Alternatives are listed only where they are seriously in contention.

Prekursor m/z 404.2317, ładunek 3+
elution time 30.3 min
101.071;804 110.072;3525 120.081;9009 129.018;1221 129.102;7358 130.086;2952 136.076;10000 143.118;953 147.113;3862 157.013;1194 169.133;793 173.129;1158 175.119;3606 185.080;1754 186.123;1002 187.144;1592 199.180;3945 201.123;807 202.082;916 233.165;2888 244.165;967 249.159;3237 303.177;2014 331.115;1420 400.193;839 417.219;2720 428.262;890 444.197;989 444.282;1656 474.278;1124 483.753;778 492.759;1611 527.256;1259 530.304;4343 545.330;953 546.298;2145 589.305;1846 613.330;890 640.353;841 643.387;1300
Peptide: LISNTHTPSLK
Estimated probability: 90%
Molecular formula: C53H91N15O17 | Precursor mass error: +1.3 ppm | Matched intensity: 29% | Bonds covered: 4 of 10 | Organism: Drosophila melanogaster | Neutral mass: 1209.673 Da | Residues the ladder does not order: S3-H6, P8-L10
Peak identities: 147.113 y(1) +K, 444.282 y(4) +PSL, 545.330 y(5) +T, 492.759 y(9)(2+), 129.102 y(1)-H2O, 130.086 y(1)-NH3, 483.753 y(9)-H2O(2+), 199.180 a(2), 110.072 Imm-H

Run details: Material from Drosophila melanogaster was analysed. The digesting enzyme was trypsin. For these measurements the instrument was Q Exactive and fragmentation was done by HCD.